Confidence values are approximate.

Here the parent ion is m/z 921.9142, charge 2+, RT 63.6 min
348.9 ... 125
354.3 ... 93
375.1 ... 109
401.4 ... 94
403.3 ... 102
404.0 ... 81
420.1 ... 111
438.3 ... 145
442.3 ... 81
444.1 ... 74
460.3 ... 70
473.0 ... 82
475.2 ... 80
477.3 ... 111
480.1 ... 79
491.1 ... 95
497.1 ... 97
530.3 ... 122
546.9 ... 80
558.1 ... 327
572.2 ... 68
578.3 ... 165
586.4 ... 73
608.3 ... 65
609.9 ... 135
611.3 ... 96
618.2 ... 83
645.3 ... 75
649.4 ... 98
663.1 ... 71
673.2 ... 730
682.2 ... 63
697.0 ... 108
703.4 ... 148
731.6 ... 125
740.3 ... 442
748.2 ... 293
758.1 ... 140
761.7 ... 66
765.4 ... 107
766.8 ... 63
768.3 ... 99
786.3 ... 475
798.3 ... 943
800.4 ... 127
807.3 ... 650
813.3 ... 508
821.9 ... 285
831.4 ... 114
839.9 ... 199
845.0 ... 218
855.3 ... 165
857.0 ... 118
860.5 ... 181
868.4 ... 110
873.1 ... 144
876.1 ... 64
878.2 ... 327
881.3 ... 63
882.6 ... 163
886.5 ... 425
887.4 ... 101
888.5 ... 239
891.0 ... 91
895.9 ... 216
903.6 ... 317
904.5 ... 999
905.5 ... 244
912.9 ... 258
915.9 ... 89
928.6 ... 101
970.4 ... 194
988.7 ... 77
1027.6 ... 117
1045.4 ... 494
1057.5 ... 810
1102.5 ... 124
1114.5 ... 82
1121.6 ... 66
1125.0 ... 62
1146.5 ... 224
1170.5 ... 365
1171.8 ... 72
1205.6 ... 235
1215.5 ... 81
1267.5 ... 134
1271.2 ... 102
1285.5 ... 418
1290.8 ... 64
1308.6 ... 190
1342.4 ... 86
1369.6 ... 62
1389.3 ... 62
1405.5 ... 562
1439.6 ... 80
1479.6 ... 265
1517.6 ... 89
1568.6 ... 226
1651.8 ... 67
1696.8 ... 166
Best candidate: SLYH(cam)DISGDTSGDYQK
Certainty: probable
Other candidates: none close
Modified residues: carbamidomethylation on H4 | Theoretical neutral mass: 1841.8068 Da | Mass error: +3.8 ppm | Explained intensity: 44% | Bonds covered: 12 of 15 | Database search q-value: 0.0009 | Neutral mass: 1841.814 Da | Residues whose order the peaks leave open: G8-D9, S11-D13
Fragment matches: y3-H2O 420.1, y3 438.3, b4 558.1, a5 645.3, b5 673.2, y13^2+ 740.3, b6-H2O 768.3, b6 786.3, y7 798.3, y14^2+ 821.9, b7-H2O 855.3, y15^2+ 878.2, precursor-H2O^2+ 912.9, y9 970.4, b9 1045.4, y10 1057.5, b10 1146.5, y11 1170.5, b11-H2O 1215.5, y12-H2O 1267.5, y12 1285.5, b13 1405.5, y13 1479.6, b14 1568.6, b15 1696.8

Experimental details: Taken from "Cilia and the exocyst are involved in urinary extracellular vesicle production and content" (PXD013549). The biological source of the sample is Canis lupus familiaris. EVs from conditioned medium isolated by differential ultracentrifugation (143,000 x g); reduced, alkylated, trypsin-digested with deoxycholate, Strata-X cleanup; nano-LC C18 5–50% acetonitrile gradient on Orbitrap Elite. Protease: trypsin. Acquisition was done on LTQ Orbitrap Elite. The fragment scans are low resolution (about ±0.5 m/z).